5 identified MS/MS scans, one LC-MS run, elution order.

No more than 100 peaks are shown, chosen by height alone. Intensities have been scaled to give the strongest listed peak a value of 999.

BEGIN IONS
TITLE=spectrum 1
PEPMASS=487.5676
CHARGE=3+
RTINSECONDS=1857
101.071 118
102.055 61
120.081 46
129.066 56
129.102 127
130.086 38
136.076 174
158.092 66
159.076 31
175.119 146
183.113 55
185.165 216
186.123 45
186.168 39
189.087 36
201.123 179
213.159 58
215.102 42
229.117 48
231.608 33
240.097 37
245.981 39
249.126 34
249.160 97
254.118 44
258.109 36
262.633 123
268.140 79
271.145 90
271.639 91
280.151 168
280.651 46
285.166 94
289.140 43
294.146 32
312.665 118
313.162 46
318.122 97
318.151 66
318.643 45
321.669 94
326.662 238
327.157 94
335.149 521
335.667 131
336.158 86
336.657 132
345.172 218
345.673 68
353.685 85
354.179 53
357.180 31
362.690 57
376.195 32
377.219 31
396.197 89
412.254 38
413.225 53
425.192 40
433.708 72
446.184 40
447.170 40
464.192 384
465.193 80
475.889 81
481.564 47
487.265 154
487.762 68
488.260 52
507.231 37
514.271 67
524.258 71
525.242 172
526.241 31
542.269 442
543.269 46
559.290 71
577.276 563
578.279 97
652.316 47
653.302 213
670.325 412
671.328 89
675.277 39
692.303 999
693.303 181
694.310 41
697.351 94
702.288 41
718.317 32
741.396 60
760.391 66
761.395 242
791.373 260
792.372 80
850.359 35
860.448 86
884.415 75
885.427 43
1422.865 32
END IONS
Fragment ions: [(175.12, "y1"), (335.15, "y2"), (464.19, "y3"), (577.28, "y4"), (289.14, "y4^2+"), (692.30, "y5"), (791.37, "y6"), (285.17, "b2"), (413.23, "b3"), (542.27, "b4"), (271.64, "b4^2+"), (670.33, "b5"), (335.67, "b5^2+"), (884.42, "b7"), (158.09, "y1-NH3"), (318.12, "y2-NH3"), (446.18, "y3-H2O"), (447.17, "y3-NH3"), (675.28, "y5-NH3"), (268.14, "b2-NH3"), (524.26, "b4-H2O"), (525.24, "b4-NH3"), (262.63, "b4-H2O^2+"), (652.32, "b5-H2O"), (653.30, "b5-NH3"), (326.66, "b5-H2O^2+"), (327.16, "b5-NH3^2+"), (376.20, "b6-H2O^2+"), (433.71, "b7-H2O^2+"), (101.07, "a1"), (514.27, "a4"), (481.56, "parent-H2O^3+"), (201.12, "int DL-CO"), (215.10, "int VD"), (229.12, "int DL"), (240.10, "int QE-H2O"), (258.11, "int QE"), (102.06, "imm E"), (465.19, "y3 isotope"), (526.24, "b4-NH3 isotope"), (543.27, "b4 isotope"), (578.28, "y4 isotope"), (671.33, "b5 isotope"), (693.30, "y5 isotope"), (694.31, "y5 2nd isotope"), (792.37, "y6 isotope")]
Candidate: QRQEQVDLEC[Carbamidomethyl]R
Est. probability: 0.99
Modified residues: carbamidomethylation on C10 | Calculated monoisotopic mass: 1459.6838 Da | Bond coverage: 9 of 10 | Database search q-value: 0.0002 | Taxon: Mus musculus | Measured neutral mass: 1459.681 Da

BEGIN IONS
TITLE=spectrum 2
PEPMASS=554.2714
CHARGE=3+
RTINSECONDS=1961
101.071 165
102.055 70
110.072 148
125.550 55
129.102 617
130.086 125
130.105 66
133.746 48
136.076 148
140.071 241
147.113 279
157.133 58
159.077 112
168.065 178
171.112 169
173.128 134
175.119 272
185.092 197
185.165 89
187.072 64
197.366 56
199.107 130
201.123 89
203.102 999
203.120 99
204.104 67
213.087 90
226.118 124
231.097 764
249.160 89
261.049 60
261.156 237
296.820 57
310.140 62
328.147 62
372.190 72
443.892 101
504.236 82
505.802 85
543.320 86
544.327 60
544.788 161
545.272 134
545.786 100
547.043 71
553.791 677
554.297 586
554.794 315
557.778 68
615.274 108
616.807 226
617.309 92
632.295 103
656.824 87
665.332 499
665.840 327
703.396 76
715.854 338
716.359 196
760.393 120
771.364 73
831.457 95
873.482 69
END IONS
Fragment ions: [(147.11, "y1"), (261.16, "y2"), (504.24, "y4"), (632.30, "y5"), (760.39, "y6"), (873.48, "y7"), (616.81, "y10^2+"), (665.33, "y11^2+"), (443.89, "y11^3+"), (715.85, "y12^2+"), (231.10, "b2"), (129.10, "y1-H2O"), (130.09, "y1-NH3"), (372.19, "y3-H2O"), (615.27, "y5-NH3"), (557.78, "y9-NH3^2+"), (656.82, "y11-NH3^2+"), (771.36, "y13-H2O^2+"), (213.09, "b2-H2O"), (203.10, "a2"), (171.11, "int TP-CO"), (199.11, "int TP"), (310.14, "int ETP-H2O"), (328.15, "int ETP"), (101.07, "imm Q"), (102.06, "imm E"), (130.11, "y1-H2O isotope"), (204.10, "a2 isotope"), (617.31, "y10^2+ isotope"), (665.84, "y11^2+ isotope"), (716.36, "y12^2+ isotope")]
Candidate: TETPTEELKQNENK
Est. probability: 0.99
Modified residues: none | Calculated monoisotopic mass: 1659.7952 Da | Bond coverage: 9 of 13 | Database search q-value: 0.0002 | Taxon: Mus musculus | Measured neutral mass: 1659.792 Da

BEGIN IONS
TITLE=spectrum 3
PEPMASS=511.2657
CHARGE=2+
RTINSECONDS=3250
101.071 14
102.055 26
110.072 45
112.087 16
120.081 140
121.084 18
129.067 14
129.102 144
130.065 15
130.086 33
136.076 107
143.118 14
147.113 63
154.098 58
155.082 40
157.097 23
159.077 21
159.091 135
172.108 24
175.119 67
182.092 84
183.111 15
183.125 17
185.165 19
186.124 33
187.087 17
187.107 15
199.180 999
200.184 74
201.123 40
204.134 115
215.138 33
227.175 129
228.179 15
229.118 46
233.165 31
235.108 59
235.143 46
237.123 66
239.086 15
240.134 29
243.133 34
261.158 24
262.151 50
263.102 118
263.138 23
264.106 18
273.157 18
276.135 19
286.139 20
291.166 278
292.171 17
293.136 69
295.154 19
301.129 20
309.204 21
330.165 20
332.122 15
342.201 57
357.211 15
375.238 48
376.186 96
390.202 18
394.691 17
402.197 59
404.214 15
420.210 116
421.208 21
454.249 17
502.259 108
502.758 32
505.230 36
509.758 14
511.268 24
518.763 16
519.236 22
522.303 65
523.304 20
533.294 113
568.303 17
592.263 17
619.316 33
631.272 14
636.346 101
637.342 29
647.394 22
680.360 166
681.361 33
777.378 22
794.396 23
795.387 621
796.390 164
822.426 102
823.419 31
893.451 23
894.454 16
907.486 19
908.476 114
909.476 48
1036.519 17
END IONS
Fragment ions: [(175.12, "y1"), (262.15, "y2"), (375.24, "y3"), (522.30, "y4"), (636.35, "y5"), (822.43, "y6"), (619.32, "y5-NH3"), (182.09, "b2-H2O"), (101.07, "a1"), (172.11, "a2"), (502.26, "parent-H2O^2+"), (511.27, "parent^2+"), (112.09, "imm R-NH3"), (120.08, "imm F"), (159.09, "imm W"), (121.08, "imm F isotope"), (502.76, "parent-H2O^2+ isotope"), (523.30, "y4 isotope")]
Candidate: QAWNFLSR
Est. probability: 0.99
Modified residues: none | Calculated monoisotopic mass: 1020.5141 Da | Bond coverage: 6 of 7 | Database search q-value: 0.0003 | Taxon: Mus musculus | Measured neutral mass: 1020.517 Da
Likely interfering peptide: LIDFLESGK, charge 2, m/z 511.28; its peaks: y1 147.11, y2 204.13, b2 227.18, y3 291.17, b3 342.20, y4 420.21, y5 533.29, y6 680.36, y7 795.39, y8 908.48

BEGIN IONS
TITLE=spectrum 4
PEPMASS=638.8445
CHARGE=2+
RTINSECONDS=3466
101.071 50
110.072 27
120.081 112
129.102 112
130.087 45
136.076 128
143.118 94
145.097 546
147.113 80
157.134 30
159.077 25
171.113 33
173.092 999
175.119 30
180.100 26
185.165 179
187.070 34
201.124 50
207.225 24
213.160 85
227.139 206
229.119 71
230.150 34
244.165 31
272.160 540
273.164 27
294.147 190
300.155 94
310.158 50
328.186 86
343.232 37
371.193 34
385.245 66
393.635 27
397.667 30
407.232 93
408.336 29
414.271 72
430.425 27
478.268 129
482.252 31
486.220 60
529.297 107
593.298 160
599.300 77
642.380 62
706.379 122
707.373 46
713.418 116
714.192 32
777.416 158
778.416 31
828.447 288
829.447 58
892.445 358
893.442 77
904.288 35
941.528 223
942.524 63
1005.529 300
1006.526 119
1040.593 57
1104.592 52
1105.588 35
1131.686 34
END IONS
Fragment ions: [(147.11, "y1"), (294.15, "y2"), (407.23, "y3"), (478.27, "y4"), (593.30, "y5"), (706.38, "y6"), (777.42, "y7"), (892.45, "y8"), (1005.53, "y9"), (1104.59, "y10"), (173.09, "b2"), (272.16, "b3"), (385.25, "b4"), (129.10, "y1-H2O"), (130.09, "y1-NH3"), (230.15, "y2-CH4SO"), (343.23, "y3-CH4SO"), (414.27, "y4-CH4SO"), (529.30, "y5-CH4SO"), (642.38, "y6-CH4SO"), (713.42, "y7-CH4SO"), (828.45, "y8-CH4SO"), (941.53, "y9-CH4SO"), (1040.59, "y10-CH4SO"), (145.10, "a2"), (244.17, "a3"), (143.12, "int AV-CO"), (159.08, "int DA-CO"), (171.11, "int AV"), (185.17, "int VL-CO"), (187.07, "int DA"), (201.12, "int LD-CO"), (213.16, "int VL"), (229.12, "int LD"), (300.16, "int LDA"), (328.19, "int VLD"), (371.19, "int AIDA"), (273.16, "b3 isotope"), (778.42, "y7 isotope"), (829.45, "y8-CH4SO isotope"), (893.44, "y8 isotope"), (942.52, "y9-CH4SO isotope"), (1006.53, "y9 isotope"), (1105.59, "y10 isotope")]
Candidate: TAVLDAIDALM[Oxidation]K
Est. probability: 0.99
Modified residues: oxidation on M11 | Calculated monoisotopic mass: 1275.6744 Da | Bond coverage: 10 of 11 | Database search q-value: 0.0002 | Taxon: Mus musculus | Measured neutral mass: 1275.674 Da

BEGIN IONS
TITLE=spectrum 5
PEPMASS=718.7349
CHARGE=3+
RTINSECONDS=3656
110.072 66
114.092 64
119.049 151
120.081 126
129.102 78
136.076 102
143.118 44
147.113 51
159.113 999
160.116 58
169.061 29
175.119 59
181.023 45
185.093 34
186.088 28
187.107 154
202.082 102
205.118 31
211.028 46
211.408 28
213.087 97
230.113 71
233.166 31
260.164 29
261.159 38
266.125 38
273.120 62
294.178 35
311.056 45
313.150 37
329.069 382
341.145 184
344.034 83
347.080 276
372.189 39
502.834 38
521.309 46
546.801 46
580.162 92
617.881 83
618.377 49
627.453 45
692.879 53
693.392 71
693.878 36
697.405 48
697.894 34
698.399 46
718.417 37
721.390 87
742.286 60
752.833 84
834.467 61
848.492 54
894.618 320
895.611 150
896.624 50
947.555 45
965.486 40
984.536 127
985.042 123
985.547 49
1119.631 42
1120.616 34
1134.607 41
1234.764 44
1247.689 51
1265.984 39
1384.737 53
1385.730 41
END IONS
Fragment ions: [(147.11, "y1"), (521.31, "y4"), (261.16, "y4^2+"), (721.39, "y6"), (834.47, "y7"), (947.56, "y8"), (1119.63, "y10"), (1247.69, "y11"), (1384.74, "y12"), (692.88, "y12^2+"), (848.49, "y15^2+"), (984.54, "y18^2+"), (187.11, "b2"), (129.10, "y1-H2O"), (341.15, "b4-NH3"), (159.11, "a2"), (230.11, "int QT"), (266.13, "int HQ"), (273.12, "int GNT"), (372.19, "int VGNT"), (110.07, "imm H"), (120.08, "imm F"), (160.12, "a2 isotope"), (985.04, "y18^2+ isotope"), (985.55, "y18^2+ 2nd isotope"), (1385.73, "y12 isotope")]
Candidate: SVGNTVVLHQTALIEAFNLK
Est. probability: 0.99
Modified residues: none | Calculated monoisotopic mass: 2153.1845 Da | Bond coverage: 10 of 19 | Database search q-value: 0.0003 | Taxon: Mus musculus | Measured neutral mass: 2153.183 Da

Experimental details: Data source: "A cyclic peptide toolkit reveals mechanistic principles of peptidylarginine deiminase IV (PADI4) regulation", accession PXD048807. Source species: Mus musculus. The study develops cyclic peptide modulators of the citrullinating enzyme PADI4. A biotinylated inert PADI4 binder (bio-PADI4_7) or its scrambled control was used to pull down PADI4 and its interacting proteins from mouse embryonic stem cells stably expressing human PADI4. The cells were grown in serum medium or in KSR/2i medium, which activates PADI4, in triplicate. Sample details: strain: E14 mouse embryonic stem cells; material: cell lysate; genotype: stable expression of human PADI4; extract: cyclic peptide pull-down. Digestion of the proteins employed trypsin. Measured on Q Exactive (HCD).